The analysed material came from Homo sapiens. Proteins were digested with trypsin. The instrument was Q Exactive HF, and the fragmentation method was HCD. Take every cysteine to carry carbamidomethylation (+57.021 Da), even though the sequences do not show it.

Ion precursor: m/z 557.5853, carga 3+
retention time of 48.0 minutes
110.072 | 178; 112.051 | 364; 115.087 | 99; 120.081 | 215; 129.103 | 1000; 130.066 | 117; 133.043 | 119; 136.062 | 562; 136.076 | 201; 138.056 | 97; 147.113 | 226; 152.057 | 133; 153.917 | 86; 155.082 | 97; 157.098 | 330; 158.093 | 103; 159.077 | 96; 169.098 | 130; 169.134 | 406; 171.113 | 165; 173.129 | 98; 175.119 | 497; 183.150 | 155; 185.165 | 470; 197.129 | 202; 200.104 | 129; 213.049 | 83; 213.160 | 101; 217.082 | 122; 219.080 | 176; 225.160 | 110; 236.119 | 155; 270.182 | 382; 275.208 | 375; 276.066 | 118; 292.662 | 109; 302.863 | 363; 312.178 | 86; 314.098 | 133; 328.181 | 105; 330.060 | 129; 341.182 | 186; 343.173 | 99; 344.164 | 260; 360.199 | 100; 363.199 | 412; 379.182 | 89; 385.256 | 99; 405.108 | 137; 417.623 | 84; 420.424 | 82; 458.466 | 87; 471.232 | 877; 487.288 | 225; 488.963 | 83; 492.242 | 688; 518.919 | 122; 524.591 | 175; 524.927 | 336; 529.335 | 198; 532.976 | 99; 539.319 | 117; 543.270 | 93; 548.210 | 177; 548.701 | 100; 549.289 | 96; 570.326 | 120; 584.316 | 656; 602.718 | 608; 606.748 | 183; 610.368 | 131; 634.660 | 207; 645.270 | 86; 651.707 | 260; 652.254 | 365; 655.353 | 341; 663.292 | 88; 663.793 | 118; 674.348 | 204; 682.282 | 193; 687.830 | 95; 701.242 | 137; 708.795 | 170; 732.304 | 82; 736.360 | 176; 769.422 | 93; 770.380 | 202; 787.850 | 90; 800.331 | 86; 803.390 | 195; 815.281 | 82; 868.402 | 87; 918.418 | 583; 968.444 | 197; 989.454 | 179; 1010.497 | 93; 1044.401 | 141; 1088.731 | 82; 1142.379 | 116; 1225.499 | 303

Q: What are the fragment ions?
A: 158.093 -> y1-17 | 175.119 -> y1 | 236.119 -> b4^2 | 292.662 -> b5^2 | 328.181 -> b6^2 | 343.173 -> b3 | 363.199 -> y3 | 471.232 -> b4 | 492.242 -> y4 | 524.927 -> parent-98^3 | 584.316 -> b5 | 655.353 -> b6 | 674.348 -> y6-98 | 770.380 -> b7 | 803.390 -> y7-98 | 918.418 -> y8-98 | 968.444 -> b9-98 | 989.454 -> y9-98

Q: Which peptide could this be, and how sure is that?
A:
#1 RADQLADES[+79.9663]LESTR	0.99

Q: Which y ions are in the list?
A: y1, y3 and y4.

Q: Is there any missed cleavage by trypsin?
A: Number missed: 1, directly after R1.